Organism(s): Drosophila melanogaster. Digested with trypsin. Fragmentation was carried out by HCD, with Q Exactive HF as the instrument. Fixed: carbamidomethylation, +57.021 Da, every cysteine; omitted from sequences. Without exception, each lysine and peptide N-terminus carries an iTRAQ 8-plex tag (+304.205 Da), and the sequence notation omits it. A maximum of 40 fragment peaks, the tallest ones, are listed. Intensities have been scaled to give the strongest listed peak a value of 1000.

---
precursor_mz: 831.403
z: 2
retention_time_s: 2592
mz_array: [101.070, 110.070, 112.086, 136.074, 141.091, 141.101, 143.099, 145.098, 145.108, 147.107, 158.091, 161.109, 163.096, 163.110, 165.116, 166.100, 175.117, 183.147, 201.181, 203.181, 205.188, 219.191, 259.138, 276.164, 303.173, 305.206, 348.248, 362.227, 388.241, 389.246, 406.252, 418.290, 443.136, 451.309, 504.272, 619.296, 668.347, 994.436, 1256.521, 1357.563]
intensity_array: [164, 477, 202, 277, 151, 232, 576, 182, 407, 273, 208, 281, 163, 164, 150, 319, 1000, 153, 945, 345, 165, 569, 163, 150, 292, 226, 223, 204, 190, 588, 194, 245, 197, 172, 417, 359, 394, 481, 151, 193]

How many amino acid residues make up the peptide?
A total of 11 residues.

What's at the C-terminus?
That is arginine (R).

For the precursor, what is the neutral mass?
A neutral mass of 1660.791 Da follows from (m/z − 1.00728) × 2.

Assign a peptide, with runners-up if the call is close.
TFDYPDDDITR [99%]

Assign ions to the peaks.
175.117 y1 | 276.164 y2 | 389.246 y3 | 504.272 y4 | 619.296 y5 | 994.436 y8 | 1256.521 y10 | 406.252 b1 | 668.347 b3 | 158.091 y1-17 | 259.138 y2-17 | 443.136 internal PDDD | 112.086 immonium R-17 | 136.074 immonium Y | 305.206 intact tag

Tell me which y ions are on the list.
y1, y2, y3, y4, y5, y8 and y10.

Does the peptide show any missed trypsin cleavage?
No, none.

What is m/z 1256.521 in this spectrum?
The peak at m/z 1256.521 belongs to y10, i.e. the last 10 residues (FDYPDDDITR), charge 1+.

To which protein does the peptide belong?
Odorant-binding protein 44a, isoform A (Obp44a, Q7K084), residues 52 to 62.